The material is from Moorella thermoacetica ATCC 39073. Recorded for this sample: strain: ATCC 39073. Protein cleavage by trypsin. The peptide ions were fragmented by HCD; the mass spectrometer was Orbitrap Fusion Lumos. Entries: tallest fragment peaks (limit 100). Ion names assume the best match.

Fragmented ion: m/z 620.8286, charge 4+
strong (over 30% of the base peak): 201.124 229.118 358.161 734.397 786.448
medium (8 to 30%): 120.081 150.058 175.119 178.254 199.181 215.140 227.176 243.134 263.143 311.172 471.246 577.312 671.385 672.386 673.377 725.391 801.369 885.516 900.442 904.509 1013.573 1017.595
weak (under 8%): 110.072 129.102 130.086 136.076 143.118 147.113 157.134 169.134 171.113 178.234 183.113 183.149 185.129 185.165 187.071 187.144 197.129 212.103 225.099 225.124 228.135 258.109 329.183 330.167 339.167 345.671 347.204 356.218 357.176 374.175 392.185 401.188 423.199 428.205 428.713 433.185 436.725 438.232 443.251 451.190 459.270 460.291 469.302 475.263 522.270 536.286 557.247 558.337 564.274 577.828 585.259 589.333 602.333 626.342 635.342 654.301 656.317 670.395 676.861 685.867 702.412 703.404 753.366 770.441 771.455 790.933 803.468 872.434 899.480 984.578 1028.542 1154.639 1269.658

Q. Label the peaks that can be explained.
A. 175.119 y_1, 347.204 y_3, 460.291 y_4, 589.333 y_5, 702.412 y_6, 803.468 y_7, 904.509 y_8, 1017.595 y_9, 1154.639 y_10, 577.828 y_10^2, 1269.658 y_11, 635.342 y_11^2, 685.867 y_12^2, 734.397 y_13^2, 790.933 y_14^2, 801.369 b_6, 401.188 b_6^2, 900.442 b_7, 786.448 y_7-NH3, 626.342 y_11-H2O^2, 676.861 y_12-H2O^2, 725.391 y_13-H2O^2, 392.185 b_6-H2O^2, 356.218 int IEI, 557.247 int HYQQ, 564.274 int PTDHI, 654.301 int PHYQQ, 753.366 int PHYQQV, 110.072 imm H, 120.081 imm F, 136.076 imm Y

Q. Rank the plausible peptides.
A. FPHYQQVIPTDHITTIEIATR (confidence 99%)